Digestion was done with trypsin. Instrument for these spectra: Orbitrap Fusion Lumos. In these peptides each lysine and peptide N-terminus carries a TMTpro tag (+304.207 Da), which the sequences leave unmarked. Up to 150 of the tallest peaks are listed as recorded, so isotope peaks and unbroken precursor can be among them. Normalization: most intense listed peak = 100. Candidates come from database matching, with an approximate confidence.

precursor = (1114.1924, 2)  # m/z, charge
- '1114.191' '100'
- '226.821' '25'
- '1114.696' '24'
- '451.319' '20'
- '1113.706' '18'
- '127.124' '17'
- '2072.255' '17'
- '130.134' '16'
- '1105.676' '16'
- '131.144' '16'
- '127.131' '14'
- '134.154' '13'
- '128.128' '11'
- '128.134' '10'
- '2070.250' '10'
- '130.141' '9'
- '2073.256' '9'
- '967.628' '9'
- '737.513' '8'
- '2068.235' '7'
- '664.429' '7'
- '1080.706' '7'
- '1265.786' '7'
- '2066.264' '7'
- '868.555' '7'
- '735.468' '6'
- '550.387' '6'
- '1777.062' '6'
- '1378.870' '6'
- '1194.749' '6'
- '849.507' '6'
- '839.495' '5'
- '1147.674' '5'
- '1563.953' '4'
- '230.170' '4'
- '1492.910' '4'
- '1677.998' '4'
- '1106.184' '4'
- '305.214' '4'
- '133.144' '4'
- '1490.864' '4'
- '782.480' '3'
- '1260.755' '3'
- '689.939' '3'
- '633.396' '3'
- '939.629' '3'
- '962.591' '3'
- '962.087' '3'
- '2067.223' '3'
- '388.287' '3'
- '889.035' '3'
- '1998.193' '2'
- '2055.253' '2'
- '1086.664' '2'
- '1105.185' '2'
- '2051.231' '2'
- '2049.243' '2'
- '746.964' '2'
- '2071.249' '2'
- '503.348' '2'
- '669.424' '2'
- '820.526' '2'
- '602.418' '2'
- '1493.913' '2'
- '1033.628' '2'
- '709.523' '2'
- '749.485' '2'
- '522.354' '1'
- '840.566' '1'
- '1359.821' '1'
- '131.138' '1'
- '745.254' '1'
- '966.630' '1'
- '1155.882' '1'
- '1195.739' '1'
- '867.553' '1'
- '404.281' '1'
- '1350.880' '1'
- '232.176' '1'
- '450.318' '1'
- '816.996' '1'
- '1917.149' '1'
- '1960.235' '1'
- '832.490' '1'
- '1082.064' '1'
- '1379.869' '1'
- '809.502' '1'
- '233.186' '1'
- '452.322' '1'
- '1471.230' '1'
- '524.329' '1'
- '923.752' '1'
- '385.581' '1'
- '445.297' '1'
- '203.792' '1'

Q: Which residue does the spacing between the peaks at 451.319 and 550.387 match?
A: The two peaks differ by 99.068; this matches valine (V), residue mass 99.068.

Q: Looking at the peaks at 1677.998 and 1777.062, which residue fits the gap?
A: Taking the difference yields 99.064, in agreement with valine (V), residue mass 99.068.

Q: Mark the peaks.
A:
451.319	y1+ +K
550.387	y2+ +V
664.429	y3+ +N
735.468	y4+ +A
849.507	y5+ +N
1033.628	y7+ +AL
1147.674	y8+ +N
1260.755	y9+ +I
1359.821	y10+ +V
1490.864	y11+ +M
737.513	b1+ +K
868.555	b2+ +M
967.628	b3+ +V
1080.706	b4+ +I
1194.749	b5+ +N
1265.786	b6+ +A
633.396	b6++
1378.870	b7+ +L
689.939	b7++
1492.910	b8+ +N
746.964	b8++
1563.953	b9+ +A
782.480	b9++
1677.998	b10+ +N
839.495	b10++
1777.062	b11+ +V
889.035	b11++
832.490	y5-NH3+
709.523	a1+
840.566	a2+
939.629	a3+
1350.880	a7+
1105.185	precursor-H2O++
1105.676	precursor-NH3++
1114.191	precursor++
305.214	tag ion
127.124	reporter ion
127.131	reporter ion
128.128	reporter ion
128.134	reporter ion
130.134	reporter ion
130.141	reporter ion
131.138	reporter ion
131.144	reporter ion
133.144	reporter ion
134.154	reporter ion
452.322	y1+ 13C
1106.184	precursor-NH3++ 13C
1114.696	precursor++ 13C
1379.869	b7+ 13C
1493.913	b8+ 13C

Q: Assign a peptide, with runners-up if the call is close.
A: KMVINALNANVK [confident]

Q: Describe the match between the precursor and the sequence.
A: The computed m/z is 1114.1925; the error is therefore -0.1 ppm.

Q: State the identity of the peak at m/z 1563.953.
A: That's b9+ at m/z 1563.953, in other words the first 9 residues (KMVINALNA), charge 1+.

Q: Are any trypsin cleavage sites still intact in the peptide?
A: After K1; 1 in total.

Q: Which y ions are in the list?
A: y1, y2, y3, y4, y5, y7, y8, y9, y10 and y11.